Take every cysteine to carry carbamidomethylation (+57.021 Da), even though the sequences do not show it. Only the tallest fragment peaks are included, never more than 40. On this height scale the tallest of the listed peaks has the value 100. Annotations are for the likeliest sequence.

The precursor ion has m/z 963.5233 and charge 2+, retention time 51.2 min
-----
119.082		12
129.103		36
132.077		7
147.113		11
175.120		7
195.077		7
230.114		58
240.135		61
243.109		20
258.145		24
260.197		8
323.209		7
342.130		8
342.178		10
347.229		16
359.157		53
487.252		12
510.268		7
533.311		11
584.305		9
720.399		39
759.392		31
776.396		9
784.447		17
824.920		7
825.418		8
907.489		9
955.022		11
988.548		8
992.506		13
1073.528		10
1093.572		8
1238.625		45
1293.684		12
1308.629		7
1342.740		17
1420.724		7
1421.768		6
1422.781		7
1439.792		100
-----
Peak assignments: 147.11 is y1+ +K, 260.20 is y2+ +L, 347.23 is y3+ +S, 533.31 is y4+ +W, 776.40 is y6+ +NE, 988.55 is y8+ +LV, 1342.74 is y11+ +PKE, 1439.79 is y12+ +P, 720.40 is y12++, 784.45 is y13++ +K, 230.11 is b2+ +TQ, 359.16 is b3+ +E, 487.25 is b4+ +K, 584.31 is b5+ +P, 129.10 is y1-H2O+, 342.13 is b3-NH3+, 824.92 is b14-H2O++, 825.42 is b14-NH3++, 240.14 is internal-EK-H2O, 258.15 is internal-EK, 323.21 is internal-KPP
Peptide: TQEKPPKELVNEWSLK 99%
Mods: none
Calculated mass: 1925.0258 Da
Mass error: +3.2 ppm
Intensity explained: 69%
Source protein: Charged multivesicular body protein 3 (CHMP3, Q9Y3E7)
Species: Homo sapiens
Measured neutral mass: 1925.032 Da
Residues the ladder does not order: T1-Q2, P6-E8, L9-V10, N11-E12

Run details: The sample was taken from Homo sapiens. Recorded for this sample: material: bladder tissue; method: LC-MS/MS, Q Exactive HF. Enzyme used for proteolysis: trypsin. Fragmentation | HCD.